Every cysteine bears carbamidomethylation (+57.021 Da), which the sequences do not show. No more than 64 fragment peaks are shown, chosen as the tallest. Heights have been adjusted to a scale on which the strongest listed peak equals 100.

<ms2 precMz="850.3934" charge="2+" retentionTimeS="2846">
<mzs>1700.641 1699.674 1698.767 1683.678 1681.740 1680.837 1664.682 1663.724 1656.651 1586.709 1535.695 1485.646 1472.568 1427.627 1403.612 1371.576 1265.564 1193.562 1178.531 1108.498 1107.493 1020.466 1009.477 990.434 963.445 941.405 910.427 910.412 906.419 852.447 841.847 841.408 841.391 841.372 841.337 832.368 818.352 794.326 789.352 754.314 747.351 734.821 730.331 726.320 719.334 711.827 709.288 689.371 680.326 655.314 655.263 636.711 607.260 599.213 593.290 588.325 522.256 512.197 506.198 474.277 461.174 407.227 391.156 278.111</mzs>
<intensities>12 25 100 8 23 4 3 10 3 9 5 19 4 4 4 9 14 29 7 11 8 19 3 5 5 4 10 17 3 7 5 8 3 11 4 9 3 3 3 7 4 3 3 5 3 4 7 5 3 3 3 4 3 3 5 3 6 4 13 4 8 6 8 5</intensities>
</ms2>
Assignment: ITGYSASGGGCTNWIR, 0.99
Chemical formula: C72H110N22O24S
Calculated mass: 1698.7784 Da
Cleavages seen: 11 of 15
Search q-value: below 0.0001
Precursor neutral mass: 1698.772 Da
Annotation:
y3: 474.277
y4: 588.325
y5: 689.371
y7: 906.419
y8: 963.445
y9: 1020.466
y10: 1107.493
y11: 1178.531
y12: 1265.564
y14: 1485.646
y15: 1586.709
b5: 522.256
b6: 593.290
b7: 680.326
y6-NH3: 832.368
y14-NH3(2+): 734.821
b8-H2O: 719.334
parent-H2O(2+): 841.391
Apparently also in the isolation window: YNNNPSVYEDALDGK, 2+, precursor 849.88. Ions: b2 278.111, b4 506.198, y7 747.351, b7 789.352, y8 910.412, y9 1009.477, y11 1193.562, y14 1535.695

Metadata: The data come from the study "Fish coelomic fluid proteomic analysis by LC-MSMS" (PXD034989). Proteins were cut into peptides with trypsin. The mass spectrometer used for acquisition was timsTOF Pro.